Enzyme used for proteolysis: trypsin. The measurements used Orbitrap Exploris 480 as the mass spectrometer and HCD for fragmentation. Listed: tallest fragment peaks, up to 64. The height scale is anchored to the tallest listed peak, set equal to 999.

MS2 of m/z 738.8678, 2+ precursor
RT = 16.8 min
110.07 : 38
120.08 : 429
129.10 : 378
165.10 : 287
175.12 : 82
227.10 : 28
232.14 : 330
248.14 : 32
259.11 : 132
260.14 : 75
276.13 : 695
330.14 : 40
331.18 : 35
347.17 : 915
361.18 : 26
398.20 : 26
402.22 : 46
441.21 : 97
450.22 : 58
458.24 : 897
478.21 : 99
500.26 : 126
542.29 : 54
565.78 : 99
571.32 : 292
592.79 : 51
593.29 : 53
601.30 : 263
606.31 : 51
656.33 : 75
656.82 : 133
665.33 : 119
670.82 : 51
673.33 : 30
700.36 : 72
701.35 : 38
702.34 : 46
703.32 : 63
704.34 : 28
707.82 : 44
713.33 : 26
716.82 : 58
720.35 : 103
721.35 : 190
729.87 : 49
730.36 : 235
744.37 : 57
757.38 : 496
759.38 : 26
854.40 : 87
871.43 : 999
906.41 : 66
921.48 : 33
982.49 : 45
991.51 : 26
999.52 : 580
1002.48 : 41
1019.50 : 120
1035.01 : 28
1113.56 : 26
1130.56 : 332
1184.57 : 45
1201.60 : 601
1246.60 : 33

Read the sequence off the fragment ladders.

Precursor: m/z 738.8678; charge: 2+; neutral mass: 1475.721 Da.

Starting from water plus a proton (19.018), the y series reads from the C-terminus:
y1 175.12: +156.10 = R
y2 232.14: +57.02 = G
y3 361.18: +129.04 = E
y4 458.24: +97.06 = P
y5 571.32: +113.08 = L/I
y6 700.36: +129.04 = E
y7 757.38: +57.02 = G
y8 871.43: +114.05 = N
y9 999.52: +128.09 = K
y10 1130.56: +131.04 = M
y11 1201.60: +71.04 = A
Remaining mass between the last y ion and MH+: 275.13 = a gap that may be F + Q, or K + M(+15.99) (this step gives no order)

b series | from N-terminus | start H+ (1.007):
b2 276.13: +275.12 = a gap that may be F + Q, or K + M(+15.99) (this step gives no order)
b3 347.17: +71.04 = A
b4 478.21: +131.04 = M
b5 606.31: +128.10 = K
b6 720.35: +114.04 = N
b(n) 906.41: +186.06 = a gap that may be W, or A + D, or E + G (this step gives no order)
b(n) 1019.50: +113.09 = L/I

These steps get as far as (275.12 Da)AMKNGELPEGR, leaving the gaps open. Mass does not tell L from I, so L stands for either.

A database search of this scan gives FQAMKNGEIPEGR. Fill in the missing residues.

FQ accounts for the 275.12 gap (calc. 275.127).
The whole peptide comes to 1475.719 Da, against 1475.721 measured.

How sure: 0.99
Fragment matches:
871.43 → y8+
347.17 → b3+
458.24 → y4+
276.13 → b2+
1201.60 → y11+
999.52 → y9+
757.38 → y7+
120.08 → imm(F)
1130.56 → y10+
232.14 → y2+
571.32 → y5+
601.30 → y11++
730.36 → precursor-NH3++
656.82 → y12-NH3++
259.11 → b2-NH3+
500.26 → y9++
1019.50 → b9+
665.33 → y12++
720.35 → b6+
478.21 → b4+
565.78 → y10++
441.21 → y4-NH3+
854.40 → y8-NH3+
175.12 → y1+
260.14 → int. MK
656.33 → y12-H2O++
700.36 → y6+
906.41 → b8+
703.32 → b6-NH3+
450.22 → a4+
593.29 → y11-NH3++ M+1
606.31 → b5+
592.79 → y11-NH3++
729.87 → precursor-H2O++
702.34 → b6-H2O+
1184.57 → y11-NH3+
982.49 → y9-NH3+
1002.48 → b9-NH3+
330.14 → b3-NH3+
331.18 → int. AMK
248.14 → a2+
227.10 → int. PE
991.51 → a9+
361.18 → y3+